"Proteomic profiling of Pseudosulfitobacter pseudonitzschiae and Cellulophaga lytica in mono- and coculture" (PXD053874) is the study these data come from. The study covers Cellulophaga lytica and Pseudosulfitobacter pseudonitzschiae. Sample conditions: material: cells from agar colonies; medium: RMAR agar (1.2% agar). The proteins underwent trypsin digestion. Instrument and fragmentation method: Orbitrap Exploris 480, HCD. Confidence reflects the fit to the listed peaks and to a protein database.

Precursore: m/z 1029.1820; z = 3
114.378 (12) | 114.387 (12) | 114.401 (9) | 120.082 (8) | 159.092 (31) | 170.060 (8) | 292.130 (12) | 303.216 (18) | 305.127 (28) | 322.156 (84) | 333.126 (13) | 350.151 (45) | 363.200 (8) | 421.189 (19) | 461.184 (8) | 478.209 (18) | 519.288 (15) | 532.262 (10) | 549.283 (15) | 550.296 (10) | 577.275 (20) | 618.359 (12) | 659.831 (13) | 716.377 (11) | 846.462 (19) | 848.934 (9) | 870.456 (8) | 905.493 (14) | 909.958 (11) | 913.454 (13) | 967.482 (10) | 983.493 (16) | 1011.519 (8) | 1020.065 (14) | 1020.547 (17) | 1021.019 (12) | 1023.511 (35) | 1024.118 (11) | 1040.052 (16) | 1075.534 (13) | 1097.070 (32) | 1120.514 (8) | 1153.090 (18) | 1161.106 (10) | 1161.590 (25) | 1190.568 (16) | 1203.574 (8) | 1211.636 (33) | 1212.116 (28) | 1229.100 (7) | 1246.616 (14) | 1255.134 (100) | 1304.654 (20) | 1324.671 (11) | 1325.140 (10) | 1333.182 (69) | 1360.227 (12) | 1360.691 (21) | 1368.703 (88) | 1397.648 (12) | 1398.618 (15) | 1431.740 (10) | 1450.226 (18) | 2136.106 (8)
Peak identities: y2 +RK (303.22) | y4 +TD (519.29) | y5 +V (618.36) | y7 +EV (846.46) | y9 +ND (1075.53) | y10 +D (1190.57) | y11²⁺ +K (659.83) | y12 +L (1431.74) | y12²⁺ (716.38) | y16²⁺ (909.96) | y17²⁺ +F (983.49) | y18²⁺ +L (1040.05) | y19²⁺ +N (1097.07) | y20²⁺ +Q (1161.11) | y21²⁺ +T (1211.64) | y22²⁺ +S (1255.13) | y23²⁺ +V (1304.65) | y24²⁺ +G (1333.18) | y25²⁺ +A (1368.70) | y26²⁺ +Y (1450.23) | b2 +WY (350.15) | b3 +A (421.19) | b4 +G (478.21) | b5 +V (577.28) | b20²⁺ (1120.51) | y22-NH3²⁺ (1246.62) | y24-NH3²⁺ (1324.67) | a2 (322.16) | a5 (549.28) | p-NH3³⁺ (1023.51) | int(YAG) (292.13) | Imm-F (120.08) | Imm-W (159.09)
Likeliest peptide: WYAGVSTQNLFNSSVLKDNDEVVTDRK, 0.99
Modifications: none
Elemental formula: C135H209N37O46
Mass error: +2.9 ppm
Intensity explained: 68%
Protein's organism: Cellulophaga lytica
Observed mass: 3084.524 Da
Order not shown by the fragments: N12-V15, N19-D20, E21-V22, T24-D25, R26-K27